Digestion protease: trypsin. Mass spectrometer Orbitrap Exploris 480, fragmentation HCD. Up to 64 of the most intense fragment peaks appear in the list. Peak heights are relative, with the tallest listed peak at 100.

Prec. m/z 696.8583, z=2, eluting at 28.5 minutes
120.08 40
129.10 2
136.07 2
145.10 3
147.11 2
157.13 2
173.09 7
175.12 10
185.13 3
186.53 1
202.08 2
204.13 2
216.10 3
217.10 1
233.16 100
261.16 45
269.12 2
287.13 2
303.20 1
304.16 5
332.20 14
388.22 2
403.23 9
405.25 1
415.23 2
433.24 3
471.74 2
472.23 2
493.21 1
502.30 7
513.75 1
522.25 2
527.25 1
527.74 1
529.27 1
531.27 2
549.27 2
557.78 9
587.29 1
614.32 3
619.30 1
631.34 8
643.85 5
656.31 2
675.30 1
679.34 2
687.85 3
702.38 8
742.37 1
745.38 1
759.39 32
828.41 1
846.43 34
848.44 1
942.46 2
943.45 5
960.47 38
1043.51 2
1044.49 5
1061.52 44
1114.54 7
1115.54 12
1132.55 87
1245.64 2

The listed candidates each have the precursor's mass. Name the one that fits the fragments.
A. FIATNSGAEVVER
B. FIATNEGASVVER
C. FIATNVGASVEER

Answer: A
Matched ions (b and y): 16 for A, 13 for B and 12 for C.

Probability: 99%
Assignments:
175.12,y1
304.16,y2
403.23,y3
502.30,y4
631.34,y5
702.38,y6
759.39,y7
846.43,y8
960.47,y9
1061.52,y10
531.27,y10²⁺
1132.55,y11
1245.64,y12
261.16,b2
332.20,b3
433.24,b4
287.13,y2-NH3
614.32,y5-NH3
742.37,y7-NH3
828.41,y8-H2O
942.46,y9-H2O
943.45,y9-NH3
471.74,y9-H2O²⁺
472.23,y9-NH3²⁺
1043.51,y10-H2O
1044.49,y10-NH3
522.25,y10-H2O²⁺
1114.54,y11-H2O
1115.54,y11-NH3
557.78,y11-H2O²⁺
415.23,b4-H2O
529.27,b5-H2O
233.16,a2
687.85,precursor-H2O²⁺
145.10,internal-AT-CO
157.13,internal-IA-CO
173.09,internal-AT
185.13,internal-IA
202.08,internal-NS
216.10,internal-TN
120.08,immonium F